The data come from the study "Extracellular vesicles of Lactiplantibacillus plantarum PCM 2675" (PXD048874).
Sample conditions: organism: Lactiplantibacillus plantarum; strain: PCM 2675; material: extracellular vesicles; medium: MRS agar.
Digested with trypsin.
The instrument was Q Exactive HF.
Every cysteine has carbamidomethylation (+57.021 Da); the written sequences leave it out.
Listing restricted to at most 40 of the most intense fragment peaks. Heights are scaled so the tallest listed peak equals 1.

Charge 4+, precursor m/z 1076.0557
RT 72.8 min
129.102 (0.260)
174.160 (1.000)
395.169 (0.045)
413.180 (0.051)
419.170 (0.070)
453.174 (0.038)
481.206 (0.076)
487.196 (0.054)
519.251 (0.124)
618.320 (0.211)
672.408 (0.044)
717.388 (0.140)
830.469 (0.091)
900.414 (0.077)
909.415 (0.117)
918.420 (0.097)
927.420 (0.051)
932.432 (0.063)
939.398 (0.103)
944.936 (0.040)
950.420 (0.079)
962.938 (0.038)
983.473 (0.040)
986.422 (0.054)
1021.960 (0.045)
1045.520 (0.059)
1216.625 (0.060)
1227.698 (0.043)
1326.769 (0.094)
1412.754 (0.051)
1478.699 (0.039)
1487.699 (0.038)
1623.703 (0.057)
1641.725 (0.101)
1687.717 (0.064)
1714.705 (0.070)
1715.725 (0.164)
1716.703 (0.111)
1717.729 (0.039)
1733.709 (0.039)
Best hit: LSNLLNKPVTFVPVTEGEQLETAINNM[+15.9949]NDGDVLVVENTR with an M+2 precursor
Certainty: 40%
Other contenders: LSNLLNKPVTFVPVTEGEQLETAINNM[+15.9949]N[+0.9840]DGDVLVVENTR with an M+1 precursor [10%]
Ion assignments, assuming the first:
129.102 (0.260) n/a
174.160 (1.000) n/a
395.169 (0.045) n/a
413.180 (0.051) n/a
419.170 (0.070) n/a
453.174 (0.038) n/a
481.206 (0.076) n/a
487.196 (0.054) n/a
519.251 (0.124) y4
618.320 (0.211) y5
672.408 (0.044) n/a
717.388 (0.140) y6
830.469 (0.091) y7
900.414 (0.077) n/a
909.415 (0.117) n/a
918.420 (0.097) n/a
927.420 (0.051) n/a
932.432 (0.063) n/a
939.398 (0.103) n/a
944.936 (0.040) n/a
950.420 (0.079) n/a
962.938 (0.038) n/a
983.473 (0.040) n/a
986.422 (0.054) n/a
1021.960 (0.045) n/a
1045.520 (0.059) n/a
1216.625 (0.060) y11
1227.698 (0.043) b11
1326.769 (0.094) b12
1412.754 (0.051) n/a
1478.699 (0.039) y27-17^2+
1487.699 (0.038) n/a
1623.703 (0.057) n/a
1641.725 (0.101) n/a
1687.717 (0.064) n/a
1714.705 (0.070) n/a
1715.725 (0.164) n/a
1716.703 (0.111) n/a
1717.729 (0.039) n/a
1733.709 (0.039) n/a